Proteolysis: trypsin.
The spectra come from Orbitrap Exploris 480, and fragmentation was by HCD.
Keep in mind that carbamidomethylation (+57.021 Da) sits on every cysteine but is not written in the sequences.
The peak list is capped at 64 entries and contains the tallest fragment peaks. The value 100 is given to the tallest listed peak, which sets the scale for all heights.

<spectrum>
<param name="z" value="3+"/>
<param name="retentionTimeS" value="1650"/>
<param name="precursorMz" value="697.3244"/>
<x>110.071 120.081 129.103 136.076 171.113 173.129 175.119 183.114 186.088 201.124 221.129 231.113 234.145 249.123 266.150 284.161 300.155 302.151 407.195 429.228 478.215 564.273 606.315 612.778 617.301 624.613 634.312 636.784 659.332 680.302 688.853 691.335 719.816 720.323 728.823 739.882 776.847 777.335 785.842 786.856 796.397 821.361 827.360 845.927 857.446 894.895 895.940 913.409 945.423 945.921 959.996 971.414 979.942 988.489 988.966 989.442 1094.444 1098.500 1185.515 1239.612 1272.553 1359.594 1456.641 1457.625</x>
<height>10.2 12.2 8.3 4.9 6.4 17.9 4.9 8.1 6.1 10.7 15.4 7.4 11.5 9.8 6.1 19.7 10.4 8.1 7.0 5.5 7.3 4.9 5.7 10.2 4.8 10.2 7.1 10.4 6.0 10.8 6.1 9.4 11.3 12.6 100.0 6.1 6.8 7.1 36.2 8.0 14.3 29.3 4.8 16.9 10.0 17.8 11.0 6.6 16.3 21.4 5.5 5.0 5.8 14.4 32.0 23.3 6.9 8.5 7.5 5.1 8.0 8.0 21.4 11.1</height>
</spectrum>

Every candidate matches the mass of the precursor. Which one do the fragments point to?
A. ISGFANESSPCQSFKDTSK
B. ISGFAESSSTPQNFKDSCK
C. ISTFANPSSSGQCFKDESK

(C)

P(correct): 99%
Fragment assignments:
- imm(F), 120.081
- y1-H2O, 129.103
- a2, 173.129
- b2-H2O, 183.114
- internal-AN, 186.088
- b2, 201.124
- internal-TF-CO, 221.129
- internal-TF-H2O, 231.113
- y2, 234.145
- internal-TF, 249.123
- b3-H2O, 284.161
- internal-STFA, 407.195
- y4, 478.215
- y5, 606.315
- b6-NH3, 617.301
- b6, 634.312
- y11 2+, 636.784
- y12 2+, 680.302
- y13-H2O 2+, 719.816
- y13-NH3 2+, 720.323
- y13 2+, 728.823
- y14-H2O 2+, 776.847
- y14-NH3 2+, 777.335
- y14 2+, 785.842
- y15 2+, 821.361
- y16 2+, 894.895
- y7, 913.409
- y17 2+, 945.423
- y17 2+ isotope, 945.921
- y18-H2O 2+, 979.942
- y9, 1098.500
- y10, 1185.515
- y11, 1272.553
- y12, 1359.594
- y13, 1456.641